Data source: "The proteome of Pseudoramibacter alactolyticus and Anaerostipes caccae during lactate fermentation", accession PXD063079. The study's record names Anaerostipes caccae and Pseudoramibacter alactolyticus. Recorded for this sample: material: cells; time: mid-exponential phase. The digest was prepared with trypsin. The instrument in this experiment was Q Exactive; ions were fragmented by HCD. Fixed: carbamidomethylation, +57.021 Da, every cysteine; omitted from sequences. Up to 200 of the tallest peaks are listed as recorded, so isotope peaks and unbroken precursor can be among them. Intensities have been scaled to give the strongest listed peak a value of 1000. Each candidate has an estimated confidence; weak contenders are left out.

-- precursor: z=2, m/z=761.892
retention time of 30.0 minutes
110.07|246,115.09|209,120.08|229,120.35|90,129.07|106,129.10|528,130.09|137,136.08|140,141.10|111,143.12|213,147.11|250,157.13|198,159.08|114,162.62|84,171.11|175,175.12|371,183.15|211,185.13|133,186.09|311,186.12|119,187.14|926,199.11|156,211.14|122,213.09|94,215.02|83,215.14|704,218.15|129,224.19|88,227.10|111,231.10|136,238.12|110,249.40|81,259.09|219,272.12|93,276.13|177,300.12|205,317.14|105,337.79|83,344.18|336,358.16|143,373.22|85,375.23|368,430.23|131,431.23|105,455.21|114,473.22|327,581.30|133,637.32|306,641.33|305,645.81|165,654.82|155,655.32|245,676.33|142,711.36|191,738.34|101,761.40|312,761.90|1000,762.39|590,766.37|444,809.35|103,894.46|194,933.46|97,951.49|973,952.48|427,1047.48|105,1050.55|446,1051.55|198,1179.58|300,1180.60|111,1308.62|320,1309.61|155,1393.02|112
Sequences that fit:
1. TLEEVGKEFDVTR (prob. 0.99)
PTMs: none | Theoretical neutral mass: 1521.7675 Da | Backbone bonds with an ion: 10 of 12 | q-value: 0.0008 | Stretches of unproven order: F9-D10, V11-T12
Annotated peaks:
m/z 120.08: imm. F
m/z 175.12: y1
m/z 186.12: GK internal
m/z 187.14: a2
m/z 215.14: b2
m/z 231.10: EE-CO internal
m/z 259.09: EE internal
m/z 344.18: b3
m/z 358.16: EEV internal
m/z 375.23: y3
m/z 455.21: b4-H2O
m/z 473.22: b4
m/z 581.30: y10-H2O++
m/z 637.32: y5
m/z 645.81: y11-H2O++
m/z 654.82: y11++
m/z 655.32: y11++ isotope
m/z 711.36: y12++
m/z 766.37: y6
m/z 894.46: y7
m/z 933.46: y8-H2O
m/z 951.49: y8
m/z 1050.55: y9
m/z 1179.58: y10
m/z 1308.62: y11
m/z 1309.61: y11 isotope